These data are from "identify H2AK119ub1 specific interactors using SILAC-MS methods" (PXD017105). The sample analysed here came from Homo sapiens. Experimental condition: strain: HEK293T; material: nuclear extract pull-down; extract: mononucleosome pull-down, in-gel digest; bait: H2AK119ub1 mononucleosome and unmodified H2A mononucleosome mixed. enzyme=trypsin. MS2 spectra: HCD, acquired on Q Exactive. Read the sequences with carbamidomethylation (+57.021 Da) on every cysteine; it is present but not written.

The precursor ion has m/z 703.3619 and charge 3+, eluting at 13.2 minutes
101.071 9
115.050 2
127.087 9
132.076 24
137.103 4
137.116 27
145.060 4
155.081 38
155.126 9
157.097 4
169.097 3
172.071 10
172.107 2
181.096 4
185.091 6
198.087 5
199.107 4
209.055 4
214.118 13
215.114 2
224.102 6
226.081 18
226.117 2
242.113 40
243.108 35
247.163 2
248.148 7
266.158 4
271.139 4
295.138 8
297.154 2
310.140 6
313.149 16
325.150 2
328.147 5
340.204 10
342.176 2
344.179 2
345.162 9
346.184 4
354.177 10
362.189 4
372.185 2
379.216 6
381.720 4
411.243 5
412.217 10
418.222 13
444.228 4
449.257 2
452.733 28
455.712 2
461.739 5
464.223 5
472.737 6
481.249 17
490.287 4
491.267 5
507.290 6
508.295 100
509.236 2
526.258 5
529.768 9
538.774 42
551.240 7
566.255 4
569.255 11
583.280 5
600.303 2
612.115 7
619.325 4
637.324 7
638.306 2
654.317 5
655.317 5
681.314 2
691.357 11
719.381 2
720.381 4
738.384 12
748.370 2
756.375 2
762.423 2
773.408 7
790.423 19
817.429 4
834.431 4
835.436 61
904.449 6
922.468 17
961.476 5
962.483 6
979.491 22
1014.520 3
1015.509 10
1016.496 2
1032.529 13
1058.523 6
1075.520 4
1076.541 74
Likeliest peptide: NQK(+8.01)PSQVNGAPGSPTEPAGQK(+8.01) - 99%
Chemical formula: C75[13C]12H142N24[15N]4O32
Calculated mass: 2107.0629 Da
Error: +0.5 ppm
Share of listed intensity explained: 84%
Cleavages seen: 15 of 20
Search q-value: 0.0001
From protein: Myb-binding protein 1A (MYBBP1A, Q9BQG0)
Organism: Homo sapiens
Order not fixed by the main ion series: N1-Q2, P4-Q6, T15-E16, G19-Q20
Identified fragments: 155.126 is y1, 340.204 is y3, 411.243 is y4, 508.295 is y5, 738.384 is y7, 835.436 is y8, 418.222 is y8++, 922.468 is y9, 461.739 is y9++, 979.491 is y10, 1076.541 is y11, 538.774 is y11++, 243.108 is b2, 379.216 is b3, 691.357 is b6, 346.184 is b6++, 790.423 is b7, 452.733 is b8++, 481.249 is b9++, 1032.529 is b10, 637.324 is b13++, 137.116 is y1-H2O, 266.158 is y2-NH3, 491.267 is y5-NH3, 619.325 is y6-H2O, 720.381 is y7-H2O, 817.429 is y8-H2O, 904.449 is y9-H2O, 1058.523 is y11-H2O, 529.768 is y11-H2O++, 226.081 is b2-NH3, 362.189 is b3-NH3, 444.228 is b8-NH3++, 472.737 is b9-NH3++, 1014.520 is b10-H2O, 1015.509 is b10-NH3, 215.114 is a2, 127.087 is int PG-CO, 145.060 is int GS, 155.081 is int PG, 157.097 is int PS-CO, 169.097 is int AP, 172.071 is int NG, 181.096 is int PT-H2O, 185.091 is int PS, 199.107 is int PT, 214.118 is int VN, 224.102 is int PGS-H2O, 226.117 is int GAP, 242.113 is int PGS, 271.139 is int VNG, 295.138 is int PSQ-H2O, 310.140 is int PTE-H2O, 313.149 is int PSQ, 328.147 is int PTE, 342.176 is int QVN, 354.177 is int PAGQ, 412.217 is int PSQV, 449.257 is int QK(+8.01)PS, 526.258 is int PSQVN, 569.255 is int PGSPTE, 583.280 is int PSQVNG, 101.071 is imm(Q)